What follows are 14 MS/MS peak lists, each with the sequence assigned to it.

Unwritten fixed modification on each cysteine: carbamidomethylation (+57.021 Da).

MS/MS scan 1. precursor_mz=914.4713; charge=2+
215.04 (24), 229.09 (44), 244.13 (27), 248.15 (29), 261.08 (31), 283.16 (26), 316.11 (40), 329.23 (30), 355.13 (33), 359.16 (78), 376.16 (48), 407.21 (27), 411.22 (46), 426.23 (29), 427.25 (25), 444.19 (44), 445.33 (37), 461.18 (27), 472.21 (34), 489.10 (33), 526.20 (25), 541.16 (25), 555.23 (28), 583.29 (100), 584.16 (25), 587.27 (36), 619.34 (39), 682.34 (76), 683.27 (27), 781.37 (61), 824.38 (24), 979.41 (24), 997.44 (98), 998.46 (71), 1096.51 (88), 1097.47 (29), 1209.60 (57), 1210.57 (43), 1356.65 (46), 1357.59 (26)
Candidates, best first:
1. SGVDLFLVSEVVGDYTK | 99%
PTMs: none
Mass error: -1.2 ppm
Explained intensity: 66%
Taxon: Trichodesmium erythraeum
Peak labels: 244.13 [b(3)] | 248.15 [y(2)] | 359.16 [b(4)] | 411.22 [y(3)] | 444.19 [a(5)] | 472.21 [b(5)] | 526.20 [y(4)] | 583.29 [y(5)] | 584.16 [y(5) M+1] | 619.34 [b(6)] | 682.34 [y(6)] | 683.27 [y(6) M+1] | 781.37 [y(7)] | 979.41 [y(9)-H2O] | 997.44 [y(9)] | 998.46 [y(9) M+1] | 1096.51 [y(10)] | 1097.47 [y(10) M+1] | 1209.60 [y(11)] | 1210.57 [y(11) M+1] | 1356.65 [y(12)] | 1357.59 [y(12) M+1]

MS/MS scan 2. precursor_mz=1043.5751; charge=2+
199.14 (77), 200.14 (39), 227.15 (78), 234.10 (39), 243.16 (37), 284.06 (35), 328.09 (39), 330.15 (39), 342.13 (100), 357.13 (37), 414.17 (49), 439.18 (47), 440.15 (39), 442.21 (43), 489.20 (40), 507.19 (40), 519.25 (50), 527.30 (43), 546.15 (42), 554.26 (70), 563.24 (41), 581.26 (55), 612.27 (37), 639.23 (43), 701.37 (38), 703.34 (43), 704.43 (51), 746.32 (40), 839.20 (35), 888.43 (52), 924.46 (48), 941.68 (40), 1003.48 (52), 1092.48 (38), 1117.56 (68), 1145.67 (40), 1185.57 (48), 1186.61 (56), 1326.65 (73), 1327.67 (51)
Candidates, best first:
1. LLIESGFPILDNAALDAVSK | 90%
PTMs: none
Mass error: -0.1 ppm
Explained intensity: 27%
Taxon: Trichodesmium erythraeum
Peak labels: 199.14 [a(2)] | 227.15 [b(2)] | 234.10 [y(2)] | 519.25 [y(5)] | 703.34 [y(7)] | 888.43 [y(9)] | 1003.48 [y(10)] | 1326.65 [y(13)] | 1327.67 [y(13) M+1]

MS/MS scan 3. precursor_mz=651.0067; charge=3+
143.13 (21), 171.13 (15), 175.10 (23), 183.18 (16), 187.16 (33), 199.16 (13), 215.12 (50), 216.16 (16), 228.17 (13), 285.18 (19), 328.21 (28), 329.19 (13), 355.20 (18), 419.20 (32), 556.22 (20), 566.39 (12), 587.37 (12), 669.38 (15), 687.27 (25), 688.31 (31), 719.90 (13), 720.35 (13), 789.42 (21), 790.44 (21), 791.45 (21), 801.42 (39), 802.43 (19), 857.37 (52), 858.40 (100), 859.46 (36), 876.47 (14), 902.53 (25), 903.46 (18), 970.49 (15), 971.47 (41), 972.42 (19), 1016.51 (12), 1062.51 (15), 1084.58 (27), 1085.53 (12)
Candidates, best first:
1. SGTGPIAIQDAGTILHPM(ox)R | 90%
PTMs: oxidation on M18
Mass error: -0.5 ppm
Explained intensity: 15%
Taxon: Trichodesmium erythraeum
Peak labels: 175.10 [y(1)] | 228.17 [b(3)-H2O] | 285.18 [b(4)-H2O] | 419.20 [y(3)] | 556.22 [y(4)] | 566.39 [b(7)-H2O] | 669.38 [y(5)] | 719.90 [y(13)^2+]

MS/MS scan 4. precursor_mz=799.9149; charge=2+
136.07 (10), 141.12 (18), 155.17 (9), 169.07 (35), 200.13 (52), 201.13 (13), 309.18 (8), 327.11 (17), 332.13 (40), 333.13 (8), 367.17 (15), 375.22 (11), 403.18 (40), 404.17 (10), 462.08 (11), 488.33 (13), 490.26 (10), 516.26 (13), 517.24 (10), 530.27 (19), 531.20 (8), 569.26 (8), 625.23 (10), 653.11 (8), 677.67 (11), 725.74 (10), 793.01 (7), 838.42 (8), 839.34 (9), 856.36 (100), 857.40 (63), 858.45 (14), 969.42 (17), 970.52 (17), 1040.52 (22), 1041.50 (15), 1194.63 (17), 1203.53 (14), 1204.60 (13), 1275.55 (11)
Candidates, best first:
1. NIPAYALPTQYYGK | 90%
PTMs: none
Mass error: +0.8 ppm
Explained intensity: 49%
Taxon: Trichodesmium erythraeum
Peak labels: 136.07 [immonium Y] | 200.13 [a(2)] | 367.17 [y(3)] | 530.27 [y(4)] | 531.20 [y(4) M+1] | 838.42 [y(7)-H2O] | 839.34 [y(7)-NH3] | 856.36 [y(7)] | 857.40 [y(7) M+1] | 969.42 [y(8)] | 1040.52 [y(9)] | 1041.50 [y(9) M+1] | 1203.53 [y(10)] | 1204.60 [y(10) M+1]

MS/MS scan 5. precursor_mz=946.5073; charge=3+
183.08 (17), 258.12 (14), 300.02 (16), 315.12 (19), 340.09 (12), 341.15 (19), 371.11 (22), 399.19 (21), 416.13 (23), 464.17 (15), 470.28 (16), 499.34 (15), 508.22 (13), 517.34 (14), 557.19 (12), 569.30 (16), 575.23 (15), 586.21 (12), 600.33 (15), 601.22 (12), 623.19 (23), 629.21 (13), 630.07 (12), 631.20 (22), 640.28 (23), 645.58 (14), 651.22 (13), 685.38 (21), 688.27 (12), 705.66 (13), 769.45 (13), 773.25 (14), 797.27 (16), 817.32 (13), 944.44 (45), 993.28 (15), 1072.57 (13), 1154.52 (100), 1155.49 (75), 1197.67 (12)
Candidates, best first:
1. VIWVADLAQFLGEQIPINPDQTEIK | 90%
PTMs: none
Mass error: -0.4 ppm
Explained intensity: 42%
Taxon: Trichodesmium erythraeum
Peak labels: 371.11 [a(3) or y(3)-H2O] | 399.19 [b(3)] | 470.28 [a(4)] | 569.30 [b(5)] | 600.33 [y(5)-H2O] | 769.45 [a(7)] | 797.27 [b(7)] | 944.44 [y(8)] | 1154.52 [y(10)] | 1155.49 [y(10) M+1]

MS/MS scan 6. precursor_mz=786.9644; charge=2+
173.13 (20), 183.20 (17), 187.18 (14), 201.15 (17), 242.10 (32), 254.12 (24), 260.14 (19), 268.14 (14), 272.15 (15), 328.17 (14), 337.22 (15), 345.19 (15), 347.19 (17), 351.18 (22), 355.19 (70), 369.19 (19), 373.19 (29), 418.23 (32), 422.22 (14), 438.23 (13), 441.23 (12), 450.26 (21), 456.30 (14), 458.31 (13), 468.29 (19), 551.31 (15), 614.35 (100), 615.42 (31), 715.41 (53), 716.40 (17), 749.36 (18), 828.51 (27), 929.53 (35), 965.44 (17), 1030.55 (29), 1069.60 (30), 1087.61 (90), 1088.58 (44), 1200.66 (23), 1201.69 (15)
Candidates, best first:
1. LSATLGTTLTPVATVK | 99%
PTMs: none
Mass error: +0.5 ppm
Explained intensity: 76%
Taxon: Trichodesmium erythraeum
Peak labels: 173.13 [a(2)] | 183.20 [b(2)-H2O] | 201.15 [b(2)] | 254.12 [b(3)-H2O] | 272.15 [b(3)] | 345.19 [a(4)] | 347.19 [y(3)] | 355.19 [b(4)-H2O] | 373.19 [b(4)] | 418.23 [y(4)] | 456.30 [y(9)-H2O^2+] | 458.31 [a(5)] | 468.29 [b(5)-H2O] | 614.35 [y(6)] | 615.42 [y(6) M+1] | 715.41 [y(7)] | 716.40 [y(7) M+1] | 828.51 [y(8)] | 929.53 [y(9)] | 1030.55 [y(10)] | 1069.60 [y(11)-H2O] | 1087.61 [y(11)] | 1088.58 [y(11) M+1] | 1200.66 [y(12)] | 1201.69 [y(12) M+1]

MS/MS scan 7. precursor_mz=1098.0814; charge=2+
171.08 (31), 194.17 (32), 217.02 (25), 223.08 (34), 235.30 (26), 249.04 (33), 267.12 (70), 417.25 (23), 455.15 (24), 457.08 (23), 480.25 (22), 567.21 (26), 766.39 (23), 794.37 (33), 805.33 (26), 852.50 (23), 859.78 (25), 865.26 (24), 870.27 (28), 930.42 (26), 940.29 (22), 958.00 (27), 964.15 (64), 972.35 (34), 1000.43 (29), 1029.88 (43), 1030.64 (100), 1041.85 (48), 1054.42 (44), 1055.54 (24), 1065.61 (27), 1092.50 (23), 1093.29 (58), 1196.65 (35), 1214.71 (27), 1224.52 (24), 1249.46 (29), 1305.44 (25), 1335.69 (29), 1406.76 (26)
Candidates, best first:
1. EHAPIALGASGVQAVVAQSYAR | 90%
PTMs: none
Mass error: -0.6 ppm
Explained intensity: 20%
Taxon: Trichodesmium erythraeum
Peak labels: 249.04 [b(2)-H2O] | 267.12 [b(2)] | 417.25 [b(4)-H2O] | 794.37 [y(7)] | 930.42 [b(10)-NH3] | 1092.50 [y(10)] | 1335.69 [y(13)] | 1406.76 [y(14)]

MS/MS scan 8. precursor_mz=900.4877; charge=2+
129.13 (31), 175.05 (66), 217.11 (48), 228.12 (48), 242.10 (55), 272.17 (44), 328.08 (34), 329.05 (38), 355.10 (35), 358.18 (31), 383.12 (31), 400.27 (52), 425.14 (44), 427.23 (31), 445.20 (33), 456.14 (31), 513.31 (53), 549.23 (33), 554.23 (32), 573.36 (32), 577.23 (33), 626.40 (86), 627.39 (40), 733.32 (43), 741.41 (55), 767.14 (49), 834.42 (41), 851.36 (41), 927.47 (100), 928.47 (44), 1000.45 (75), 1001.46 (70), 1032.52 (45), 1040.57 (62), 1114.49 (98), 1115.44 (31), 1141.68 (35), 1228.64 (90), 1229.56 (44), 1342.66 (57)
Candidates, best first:
1. SELQNSTIWDLIKPR | 99%
PTMs: none
Mass error: +1.7 ppm
Explained intensity: 47%
Taxon: Trichodesmium erythraeum
Peak labels: 175.05 [y(1)] | 217.11 [b(2)] | 272.17 [y(2)] | 400.27 [y(3)] | 513.31 [y(4)] | 554.23 [b(5)-H2O] | 626.40 [y(5)] | 627.39 [y(5) M+1] | 741.41 [y(6)] | 927.47 [y(7)] | 928.47 [y(7) M+1] | 1040.57 [y(8)] | 1141.68 [y(9)] | 1228.64 [y(10)] | 1229.56 [y(10) M+1] | 1342.66 [y(11)]

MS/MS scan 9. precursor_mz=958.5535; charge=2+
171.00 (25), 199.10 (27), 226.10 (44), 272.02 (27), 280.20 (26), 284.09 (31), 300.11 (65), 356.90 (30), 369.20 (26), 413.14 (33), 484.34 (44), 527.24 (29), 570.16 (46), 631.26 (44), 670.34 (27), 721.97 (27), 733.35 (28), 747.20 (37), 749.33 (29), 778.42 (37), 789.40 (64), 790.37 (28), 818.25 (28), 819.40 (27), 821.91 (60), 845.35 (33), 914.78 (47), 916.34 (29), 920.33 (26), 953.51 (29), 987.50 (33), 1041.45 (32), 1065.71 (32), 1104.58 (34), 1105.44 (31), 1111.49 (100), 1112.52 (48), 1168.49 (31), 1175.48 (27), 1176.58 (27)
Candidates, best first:
1. VKDPWPKPGQLPLAELK | 90%
PTMs: none
Mass error: -0.4 ppm
Explained intensity: 9%
Taxon: Trichodesmium erythraeum
Peak labels: 670.34 [y(6)] | 845.35 [y(15)^2+] | 987.50 [b(9)-H2O] | 1065.71 [y(10)]

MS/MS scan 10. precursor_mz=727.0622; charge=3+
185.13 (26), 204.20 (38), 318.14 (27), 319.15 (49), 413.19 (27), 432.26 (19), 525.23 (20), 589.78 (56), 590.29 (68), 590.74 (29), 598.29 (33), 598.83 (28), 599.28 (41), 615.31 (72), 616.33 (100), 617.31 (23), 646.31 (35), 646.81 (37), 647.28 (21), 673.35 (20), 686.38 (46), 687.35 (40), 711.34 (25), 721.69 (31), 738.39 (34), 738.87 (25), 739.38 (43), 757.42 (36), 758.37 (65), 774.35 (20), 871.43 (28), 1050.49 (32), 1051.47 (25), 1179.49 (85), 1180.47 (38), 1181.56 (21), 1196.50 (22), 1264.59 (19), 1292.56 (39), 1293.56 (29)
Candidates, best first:
1. QSLENRPLEELLAAPSINGK | 90%
PTMs: none
Mass error: +0.1 ppm
Explained intensity: 36%
Taxon: Trichodesmium erythraeum
Peak labels: 204.20 [y(2)] | 318.14 [y(3)] | 413.19 [b(7)^2+ or y(4)-H2O] | 589.78 [b(10)-H2O^2+] | 599.28 [b(10)^2+] | 615.31 [y(6)] | 646.31 [b(11)-H2O^2+] | 686.38 [y(7)] | 711.34 [b(6)-NH3] | 738.39 [b(13)-H2O^2+] | 757.42 [y(8)] | 774.35 [b(14)-H2O^2+ or b(14)-NH3^2+] | 1050.49 [b(9)-NH3] | 1051.47 [b(9)-NH3 M+1] | 1196.50 [b(10)]

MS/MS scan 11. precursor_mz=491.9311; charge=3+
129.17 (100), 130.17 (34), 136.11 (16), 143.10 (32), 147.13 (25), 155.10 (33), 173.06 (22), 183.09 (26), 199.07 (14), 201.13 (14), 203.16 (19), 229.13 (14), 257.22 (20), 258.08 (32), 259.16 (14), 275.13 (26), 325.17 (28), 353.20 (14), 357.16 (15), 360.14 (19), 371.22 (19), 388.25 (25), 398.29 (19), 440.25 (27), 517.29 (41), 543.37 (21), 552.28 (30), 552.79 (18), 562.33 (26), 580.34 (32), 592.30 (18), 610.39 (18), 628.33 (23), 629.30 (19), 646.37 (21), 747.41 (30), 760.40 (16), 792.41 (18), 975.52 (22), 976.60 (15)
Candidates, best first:
1. EAGIKVETEELQK | 99%
PTMs: none
Mass error: -0.5 ppm
Explained intensity: 55%
Taxon: Trichodesmium erythraeum
Peak labels: 129.17 [y(1)-H2O] | 147.13 [y(1)] | 173.06 [a(2)] | 183.09 [b(2)-H2O] | 201.13 [b(2)] | 257.22 [y(2)-H2O] | 258.08 [b(3)] | 275.13 [y(2)] | 353.20 [b(4)-H2O] | 371.22 [b(4)] | 388.25 [y(3)] | 517.29 [y(4)] | 552.28 [y(9)^2+] | 580.34 [b(6)-H2O] | 628.33 [y(5)-H2O or y(11)-H2O^2+] | 646.37 [y(5)] | 747.41 [y(6)] | 975.52 [y(8)] | 976.60 [y(8) M+1]

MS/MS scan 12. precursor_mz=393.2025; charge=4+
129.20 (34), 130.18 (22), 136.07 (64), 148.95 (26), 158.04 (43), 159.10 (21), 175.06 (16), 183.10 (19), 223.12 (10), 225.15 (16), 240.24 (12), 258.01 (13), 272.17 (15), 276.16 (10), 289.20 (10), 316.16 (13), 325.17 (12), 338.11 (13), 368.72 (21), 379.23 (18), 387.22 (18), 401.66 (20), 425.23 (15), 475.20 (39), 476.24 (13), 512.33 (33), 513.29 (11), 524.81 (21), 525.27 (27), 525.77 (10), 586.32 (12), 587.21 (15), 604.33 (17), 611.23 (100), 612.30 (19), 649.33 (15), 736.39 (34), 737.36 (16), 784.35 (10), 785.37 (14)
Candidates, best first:
1. KANNGYSVSHSHIR | 90%
PTMs: none
Mass error: +0.1 ppm
Explained intensity: 31%
Taxon: Trichodesmium erythraeum
Peak labels: 136.07 [immonium Y] | 158.04 [b(3)^2+ or y(1)-NH3] | 175.06 [y(1)] | 183.10 [b(2)-NH3] | 425.23 [y(3)] | 512.33 [y(4)] | 513.29 [y(4) M+1] | 649.33 [y(5)] | 736.39 [y(6)] | 737.36 [y(6) M+1]

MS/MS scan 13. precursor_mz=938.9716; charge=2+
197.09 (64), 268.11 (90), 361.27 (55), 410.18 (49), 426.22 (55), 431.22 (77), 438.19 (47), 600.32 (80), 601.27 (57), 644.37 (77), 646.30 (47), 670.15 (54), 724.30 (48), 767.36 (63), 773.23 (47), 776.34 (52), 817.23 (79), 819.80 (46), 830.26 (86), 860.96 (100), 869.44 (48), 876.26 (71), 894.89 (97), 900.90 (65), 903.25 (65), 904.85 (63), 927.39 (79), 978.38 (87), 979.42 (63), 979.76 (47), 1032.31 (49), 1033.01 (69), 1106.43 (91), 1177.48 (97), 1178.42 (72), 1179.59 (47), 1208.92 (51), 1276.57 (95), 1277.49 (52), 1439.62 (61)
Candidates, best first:
1. GLPVAYVAFEGEQHGFR | 99%
PTMs: none
Mass error: +1.0 ppm
Explained intensity: 33%
Taxon: Trichodesmium erythraeum
Peak labels: 268.11 [b(3)] | 410.18 [a(5)] | 438.19 [b(5)] | 644.37 [y(5)] | 773.23 [y(6)] | 830.26 [y(7)] | 1106.43 [y(9)] | 1177.48 [y(10)] | 1178.42 [y(10) M+1] | 1276.57 [y(11)] | 1277.49 [y(11) M+1] | 1439.62 [y(12)]

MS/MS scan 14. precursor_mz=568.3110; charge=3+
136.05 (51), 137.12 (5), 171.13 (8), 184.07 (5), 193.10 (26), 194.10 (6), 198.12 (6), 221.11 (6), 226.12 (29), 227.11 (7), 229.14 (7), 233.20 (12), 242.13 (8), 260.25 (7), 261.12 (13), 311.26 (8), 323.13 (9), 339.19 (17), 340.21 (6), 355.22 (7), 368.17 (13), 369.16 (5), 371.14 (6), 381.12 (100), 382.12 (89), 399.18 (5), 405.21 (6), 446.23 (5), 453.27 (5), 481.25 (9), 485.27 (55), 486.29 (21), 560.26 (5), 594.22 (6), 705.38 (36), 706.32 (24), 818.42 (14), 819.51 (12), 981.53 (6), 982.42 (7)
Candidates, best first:
1. GYFLLQYLGYPQIK | 99%
PTMs: none
Mass error: -1.1 ppm
Explained intensity: 40%
Taxon: Trichodesmium erythraeum
Peak labels: 136.05 [immonium Y] | 193.10 [a(2)] | 221.11 [b(2)] | 242.13 [y(2)-H2O] | 260.25 [y(2)] | 368.17 [b(3)] | 371.14 [y(3)-NH3] | 453.27 [a(4)] | 481.25 [b(4)] | 485.27 [y(4)] | 486.29 [y(4) M+1] | 594.22 [b(5)] | 705.38 [y(6)] | 818.42 [y(7)] | 981.53 [y(8)]

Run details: Biological source: Trichodesmium erythraeum IMS101. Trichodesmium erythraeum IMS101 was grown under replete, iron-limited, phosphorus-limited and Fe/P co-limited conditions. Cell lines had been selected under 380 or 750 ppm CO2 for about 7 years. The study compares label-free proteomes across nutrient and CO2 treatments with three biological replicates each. The enzyme used for digestion was trypsin. The data come from Orbitrap Fusion. Expect fragment mass errors of up to 0.5 m/z.